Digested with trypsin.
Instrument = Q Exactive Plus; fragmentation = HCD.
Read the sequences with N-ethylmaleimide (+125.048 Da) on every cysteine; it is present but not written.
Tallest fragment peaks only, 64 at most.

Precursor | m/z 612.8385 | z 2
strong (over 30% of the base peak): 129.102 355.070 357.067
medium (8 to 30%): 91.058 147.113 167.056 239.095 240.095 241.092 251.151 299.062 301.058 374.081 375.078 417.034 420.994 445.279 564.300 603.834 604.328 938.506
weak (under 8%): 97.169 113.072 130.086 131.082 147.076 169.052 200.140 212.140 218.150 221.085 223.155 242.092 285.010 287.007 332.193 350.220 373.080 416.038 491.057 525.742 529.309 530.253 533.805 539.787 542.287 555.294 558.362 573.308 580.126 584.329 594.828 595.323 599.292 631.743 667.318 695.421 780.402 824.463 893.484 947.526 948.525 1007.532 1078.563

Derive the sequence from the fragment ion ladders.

From precursor m/z 612.8385 and charge 2+, the neutral mass comes to 1223.662 Da.

With water plus a proton (19.018) as the starting point, the y ladder from the C-terminus reads:
y1 147.113: +128.095 = K
y2 218.150: +71.037 = A
y3 332.193: +114.043 = N
y4 445.279: +113.086 = L/I
y5 558.362: +113.083 = L/I
y6 695.421: +137.059 = H
y7 824.463: +129.042 = E
y8 938.506: +114.043 = N
What is left from the last y ion to MH+: 286.16 = an unread stretch

b ladder from the N-terminus, baseline proton = 1.007:
b? 530.253: +529.246 = an unread stretch
b? 667.318: +137.065 = H
b? 780.402: +113.084 = L/I
b? 893.484: +113.082 = L/I
b? 1007.532: +114.048 = N
b? 1078.563: +71.031 = A
Mass difference, last b ion to MH+ minus H2O: 128.10 = K

Putting the steps together: [286.16]NEHLLNAK. This is not a full sequence. Read L as L or I.

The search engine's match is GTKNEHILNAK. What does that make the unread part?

GTK weighs 286.164, for the gap of 286.16.
Peptide mass: 1223.662 Da (calculated).

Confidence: 99%
Peak identities:
* 129.102 = y(1)-H2O
* 604.328 = parent-NH3 2+
* 603.834 = parent-H2O 2+
* 938.506 = y(8)
* 445.279 = y(4)
* 147.113 = y(1)
* 533.805 = y(9) 2+
* 780.402 = b(7)
* 218.150 = y(2)
* 332.193 = y(3)
* 695.421 = y(6)
* 893.484 = b(8)
* 667.318 = b(6)
* 539.787 = b(10) 2+
* 130.086 = y(1)-NH3
* 584.329 = y(10) 2+
* 1007.532 = b(9)
* 824.463 = y(7)
* 1078.563 = b(10)
* 558.362 = y(5)
* 131.082 = a(2)
* 530.253 = b(5)
* 200.140 = y(2)-H2O